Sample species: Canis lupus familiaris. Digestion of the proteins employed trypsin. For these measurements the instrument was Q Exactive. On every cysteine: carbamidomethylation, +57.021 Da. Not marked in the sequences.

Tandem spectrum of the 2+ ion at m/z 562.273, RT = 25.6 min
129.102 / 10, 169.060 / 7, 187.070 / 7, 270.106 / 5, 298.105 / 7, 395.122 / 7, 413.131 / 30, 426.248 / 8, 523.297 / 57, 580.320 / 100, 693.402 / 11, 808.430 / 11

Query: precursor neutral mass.
The value is 1122.531 Da, the product of (m/z − 1.00728) and 2.

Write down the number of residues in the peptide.
Peptide length = 11 residues.

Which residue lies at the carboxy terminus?
Arginine (R).

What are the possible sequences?
EGEDLGPPGPR (99%)

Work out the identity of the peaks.
426.248 [y4], 523.297 [y5 +P], 580.320 [y6 +G], 693.402 [y7 +L], 808.430 [y8 +D], 187.070 [b2 +EG], 169.060 [b2-H2O], 298.105 [b3-H2O], 413.131 [b4-H2O]

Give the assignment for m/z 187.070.
At m/z 187.070 the ion is b2, which denotes the first 2 residues (EG), charge 1+.

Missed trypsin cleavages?
No missed sites.